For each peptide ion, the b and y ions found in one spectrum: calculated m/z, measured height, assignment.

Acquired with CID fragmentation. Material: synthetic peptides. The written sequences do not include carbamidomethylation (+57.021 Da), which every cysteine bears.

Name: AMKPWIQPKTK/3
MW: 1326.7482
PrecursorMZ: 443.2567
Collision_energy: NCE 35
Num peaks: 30
147.113 1 y1
166.094 1 b3^2
203.085 10 b2
237.158 7 y4^2
248.160 4 y2
301.187 2 y5^2
307.660 2 b5^2
331.180 2 b3
357.729 2 y6^2
364.202 12 b6^2
376.255 15 y3
428.231 23 b7^2
428.233 23 b4
450.769 1 y7^2
473.308 100 y4
476.757 1 b8^2
499.295 96 y8^2
540.805 1 b9^2
563.343 81 y9^2
591.329 7 b10^2
601.367 16 y5
614.312 19 b5
628.863 32 y10^2
714.451 6 y6
727.396 24 b6
855.455 4 b7
900.530 2 y7
997.583 4 y8
1080.602 1 b9
1125.678 1 y9

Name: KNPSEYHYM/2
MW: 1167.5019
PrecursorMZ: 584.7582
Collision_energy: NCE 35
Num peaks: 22
214.119 1 b4^2
243.145 9 b2
307.126 1 y4^2
313.122 21 y2
340.198 3 b3
360.172 1 b6^2
415.163 5 y6^2
427.230 5 b4
428.701 40 b7^2
450.181 9 y3
463.689 14 y7^2
510.233 41 b8^2
520.711 19 y8^2
556.273 22 b5
613.244 19 y4
719.336 12 b6
742.286 8 y5
829.319 8 y6
856.395 51 b7
926.371 100 y7
1019.458 1 b8
1040.414 49 y8

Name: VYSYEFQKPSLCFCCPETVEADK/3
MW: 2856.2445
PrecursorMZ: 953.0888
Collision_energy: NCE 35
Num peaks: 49
331.671 1 y6^2
333.177 5 y3
350.171 4 b3
396.193 2 y7^2
462.219 10 y4
513.234 1 b4
523.253 1 b8^2
524.734 4 y9^2
561.288 6 y5
604.750 10 y10^2
615.295 2 b10^2
642.277 12 b5
662.336 8 y6
678.284 11 y11^2
751.853 8 b12^2
758.299 15 y12^2
789.345 11 b6
791.378 5 y7
814.841 6 y13^2
825.387 12 b13^2
858.357 5 y14^2
888.431 63 y8
905.402 8 b14^2
906.884 100 y15^2
917.404 36 b7
970.931 58 y16^2
985.418 6 b15^2
1034.960 15 y17^2
1045.499 30 b8
1048.462 35 y9
1098.465 8 b17^2
1108.495 60 y18^2
1173.016 37 y19^2
1198.523 5 b19^2
1208.492 21 y10
1229.584 6 b10
1254.548 32 y20^2
1298.563 90 b21^2
1342.668 12 b11
1355.561 15 y11
1379.595 7 y22^2
1502.698 6 b12
1515.591 6 y12
1628.675 1 y13
1649.767 2 b13
1715.707 1 y14
1809.797 1 b14
1812.760 1 y15
1969.828 1 b15

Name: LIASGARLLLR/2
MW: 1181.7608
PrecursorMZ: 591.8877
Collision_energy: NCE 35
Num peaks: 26
175.119 25 y1
227.175 23 b2
288.203 7 y2
298.213 9 b3
335.206 2 b7^2
335.740 2 y5^2
371.258 3 y6^2
385.245 9 b4
391.748 2 b8^2
401.287 11 y3
442.266 16 b5
443.285 19 y8^2
448.290 8 b9^2
478.804 46 y9^2
514.371 22 y4
535.346 21 y10^2
669.404 18 b7
670.472 10 y5
741.509 8 y6
782.488 24 b8
798.531 16 y7
885.563 6 y8
895.572 25 b9
956.600 21 y9
1008.656 100 b10
1069.684 1 y10

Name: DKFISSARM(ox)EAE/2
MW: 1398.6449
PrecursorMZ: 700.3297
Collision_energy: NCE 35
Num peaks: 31
219.098 1 y2
244.129 8 b2
339.676 1 b6^2
348.140 2 y3
361.661 1 y6^2
375.195 1 b7^2
391.198 22 b3
405.177 1 y7^2
448.693 1 y8^2
453.246 1 b8^2
495.176 3 y4
504.282 29 b4
505.235 8 y9^2
526.763 3 b9^2
578.769 1 y10^2
591.285 41 b10^2
591.314 41 b5
626.803 73 b11^2
642.816 44 y11^2
651.277 13 y5
678.346 7 b6
722.314 11 y6
749.383 8 b7
809.346 28 y7
896.378 100 y8
905.484 8 b8
1009.462 56 y9
1052.519 4 b9
1156.530 44 y10
1181.562 2 b10
1252.599 2 b11

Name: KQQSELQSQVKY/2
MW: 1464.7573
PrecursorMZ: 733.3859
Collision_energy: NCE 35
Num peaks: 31
257.161 5 b2
310.176 28 y2
357.693 1 b6^2
385.219 4 b3
409.245 8 y3
421.722 3 b7^2
433.243 1 y7^2
465.238 3 b8^2
472.251 3 b4
497.764 1 y8^2
529.267 5 b9^2
537.303 4 y4
541.280 2 y9^2
578.801 13 b10^2
601.294 13 b5
605.309 2 y10^2
624.335 28 y5
642.849 24 b11^2
669.338 19 y11^2
714.378 18 b6
752.394 9 y6
842.437 26 b7
865.478 18 y7
929.469 10 b8
994.520 8 y8
1057.527 30 b9
1081.552 25 y9
1156.596 100 b10
1209.611 21 y10
1284.691 2 b11
1337.670 13 y11

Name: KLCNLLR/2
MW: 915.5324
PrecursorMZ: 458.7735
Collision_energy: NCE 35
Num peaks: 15
175.119 12 y1
242.186 5 b2
258.169 1 y4^2
288.203 6 y2
315.176 1 b5^2
338.184 2 y5^2
394.726 5 y6^2
401.287 6 y3
402.217 3 b3
515.330 18 y4
516.260 5 b4
629.344 4 b5
675.361 100 y5
742.428 10 b6
788.445 91 y6

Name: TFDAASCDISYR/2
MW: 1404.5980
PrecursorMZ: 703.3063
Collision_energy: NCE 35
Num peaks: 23
249.123 9 b2
338.182 10 y2
364.150 20 b3
407.182 3 y6^2
425.214 48 y3
435.187 9 b4
486.216 2 y8^2
506.225 17 b5
521.735 1 y9^2
538.298 9 y4
579.248 8 y10^2
593.257 7 b6
653.325 14 y5
753.287 4 b7
813.356 32 y6
868.314 7 b8
900.388 100 y7
971.425 44 y8
981.398 22 b9
1042.462 24 y9
1068.430 6 b10
1157.489 44 y10
1231.494 3 b11